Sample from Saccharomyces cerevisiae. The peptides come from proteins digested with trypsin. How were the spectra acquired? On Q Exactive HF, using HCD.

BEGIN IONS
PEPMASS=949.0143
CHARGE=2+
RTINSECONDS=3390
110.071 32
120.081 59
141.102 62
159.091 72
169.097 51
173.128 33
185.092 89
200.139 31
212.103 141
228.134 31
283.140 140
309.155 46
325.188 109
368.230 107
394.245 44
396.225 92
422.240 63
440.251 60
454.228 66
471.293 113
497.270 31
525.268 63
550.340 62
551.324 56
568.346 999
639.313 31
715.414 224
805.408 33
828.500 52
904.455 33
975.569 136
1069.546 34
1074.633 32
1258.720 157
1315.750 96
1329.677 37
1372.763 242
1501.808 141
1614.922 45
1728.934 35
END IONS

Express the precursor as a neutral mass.
1896.014 Da, i.e. (m/z − 1.00728) × 2.

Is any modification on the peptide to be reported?
No modifications to list.

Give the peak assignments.
y4+ 471.293, y5+ +P 568.346, y6+ +F 715.414, y7+ +I 828.500, y8+ +F 975.569, y9+ +V 1074.633, y11+ +PS 1258.720, y12+ +G 1315.750, y13+ +G 1372.763, y14+ +E 1501.808, y16+ +NL 1728.934, b2+ +AP 169.097, b3+ +N 283.140, b4+ +L 396.225, b5+ +E 525.268, b7+ +GG 639.313, b13+ 1329.677, y5-NH3+ 551.324, b10-H2O+ 904.455, a2+ 141.102, a4+ 368.230, a5+ 497.270, internal PS 185.092, internal NL-CO 200.139, internal PN 212.103, internal NL 228.134, internal PPN 309.155, internal PNL 325.188, internal PPNI 422.240, internal PNLE 454.228, imm. F 120.081

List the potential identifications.
APNLEGGPSVFIFPPNIK (0.99)

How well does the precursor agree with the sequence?
Theoretical m/z = 949.0145, thus error = -0.3 ppm.